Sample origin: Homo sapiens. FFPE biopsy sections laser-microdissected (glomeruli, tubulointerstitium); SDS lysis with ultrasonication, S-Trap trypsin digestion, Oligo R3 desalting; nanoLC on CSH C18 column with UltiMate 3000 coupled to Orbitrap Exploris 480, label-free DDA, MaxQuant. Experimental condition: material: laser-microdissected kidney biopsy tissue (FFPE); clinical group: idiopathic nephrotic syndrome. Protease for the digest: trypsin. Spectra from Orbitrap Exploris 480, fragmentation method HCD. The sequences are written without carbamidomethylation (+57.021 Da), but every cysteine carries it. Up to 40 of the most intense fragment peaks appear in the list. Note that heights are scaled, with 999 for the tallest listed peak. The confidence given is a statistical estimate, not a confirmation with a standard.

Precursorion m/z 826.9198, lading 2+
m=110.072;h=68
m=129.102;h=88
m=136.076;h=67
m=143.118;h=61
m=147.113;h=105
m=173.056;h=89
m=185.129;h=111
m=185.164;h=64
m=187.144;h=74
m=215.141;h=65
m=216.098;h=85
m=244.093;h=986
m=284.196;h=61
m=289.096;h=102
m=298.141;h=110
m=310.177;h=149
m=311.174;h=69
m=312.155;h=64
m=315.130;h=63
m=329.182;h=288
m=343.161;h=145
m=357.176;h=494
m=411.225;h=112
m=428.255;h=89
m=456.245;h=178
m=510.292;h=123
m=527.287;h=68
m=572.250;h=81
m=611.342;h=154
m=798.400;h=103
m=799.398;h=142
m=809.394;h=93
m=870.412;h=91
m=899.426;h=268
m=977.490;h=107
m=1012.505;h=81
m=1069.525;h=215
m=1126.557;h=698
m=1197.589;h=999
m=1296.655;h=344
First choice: GDALVAGGICQTSIYK (99%)
Elemental formula: C71H117N19O24S | Calculated mass: 1651.8240 Da | Bond coverage: 13 of 15 | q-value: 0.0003 | Taxon: Homo sapiens | Neutral mass: 1651.825 Da
Assigned peaks: y(1)-H2O (129.102); immonium Y (136.076); y(1) (147.113); b(2) (173.056); int. AL (185.129); a(3) (216.098); b(3) (244.093); int. ALV (284.196); int. CQ (289.096); y(2) (310.177); a(4) (329.182); b(4) (357.176); b(5) (456.245); y(4) (510.292); b(6) (527.287); y(5) (611.342); y(15) 2+ (798.400); y(7) (899.426); y(8) (1012.505); y(9) (1069.525); y(10) (1126.557); y(11) (1197.589); y(12) (1296.655)